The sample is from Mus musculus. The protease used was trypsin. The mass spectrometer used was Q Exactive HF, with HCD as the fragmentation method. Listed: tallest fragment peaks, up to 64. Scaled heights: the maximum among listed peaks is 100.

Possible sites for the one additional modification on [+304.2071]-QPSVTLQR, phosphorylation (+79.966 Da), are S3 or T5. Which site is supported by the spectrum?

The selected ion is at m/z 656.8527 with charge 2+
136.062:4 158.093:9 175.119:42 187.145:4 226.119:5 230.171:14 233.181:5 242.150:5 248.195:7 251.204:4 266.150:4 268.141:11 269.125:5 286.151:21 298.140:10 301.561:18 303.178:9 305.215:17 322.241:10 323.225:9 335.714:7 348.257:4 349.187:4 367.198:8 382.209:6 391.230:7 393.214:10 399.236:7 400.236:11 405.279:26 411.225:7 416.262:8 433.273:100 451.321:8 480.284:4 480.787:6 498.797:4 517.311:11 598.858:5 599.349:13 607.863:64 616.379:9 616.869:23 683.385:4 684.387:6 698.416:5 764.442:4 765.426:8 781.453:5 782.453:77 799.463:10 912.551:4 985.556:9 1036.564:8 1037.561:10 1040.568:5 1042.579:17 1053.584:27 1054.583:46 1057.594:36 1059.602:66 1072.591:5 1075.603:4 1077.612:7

Looking at y4 at 517.311 and y5 at 616.379, the match is with S3, not with T5. Answer: S3 ([+304.2071]-QPS[+79.9663]VTLQR).

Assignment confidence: high
Peak identities: 433.273 b1; 782.453 y7-H3PO4; 607.863 precursor-H3PO4 2+; 175.119 y1; 405.279 a1; 286.151 y2-NH3; 305.215 intact tag; 599.349 b3-H3PO4; 517.311 y4; 799.463 b5-H3PO4; 616.379 y5; 158.093 y1-NH3; 303.178 y2; 416.262 y3; 399.236 y3-NH3; 698.416 b4-H3PO4; 242.150 int LQ; 912.551 b6-H3PO4